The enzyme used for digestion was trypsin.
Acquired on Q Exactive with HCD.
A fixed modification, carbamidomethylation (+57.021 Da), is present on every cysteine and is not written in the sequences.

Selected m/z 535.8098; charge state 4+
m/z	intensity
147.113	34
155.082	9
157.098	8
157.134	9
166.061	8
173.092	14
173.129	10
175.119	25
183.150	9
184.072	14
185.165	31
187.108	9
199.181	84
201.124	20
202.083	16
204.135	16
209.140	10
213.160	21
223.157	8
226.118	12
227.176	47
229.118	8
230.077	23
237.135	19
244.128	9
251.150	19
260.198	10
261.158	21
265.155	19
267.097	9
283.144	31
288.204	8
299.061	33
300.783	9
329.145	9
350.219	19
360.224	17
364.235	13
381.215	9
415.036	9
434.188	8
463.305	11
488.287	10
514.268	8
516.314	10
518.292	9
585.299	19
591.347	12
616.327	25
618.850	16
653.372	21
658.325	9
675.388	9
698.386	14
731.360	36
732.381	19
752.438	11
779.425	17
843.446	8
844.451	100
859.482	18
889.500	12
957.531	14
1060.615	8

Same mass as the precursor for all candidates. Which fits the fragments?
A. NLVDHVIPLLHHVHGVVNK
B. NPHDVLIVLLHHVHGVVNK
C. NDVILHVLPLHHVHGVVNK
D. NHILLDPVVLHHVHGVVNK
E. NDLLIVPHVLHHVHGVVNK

Choose C, NDVILHVLPLHHVHGVVNK. Series b and y, matched ions: 9 for A, 7 for B, 11 for C, 7 for D and 8 for E.

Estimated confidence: firm
Marked peaks: 147.11 y1, 261.16 y2, 360.22 y3, 516.31 y5, 653.37 y6, 752.44 y7, 889.50 y8, 618.85 y11++, 675.39 y12++, 230.08 b2, 329.15 b3, 244.13 y2-NH3, 202.08 a2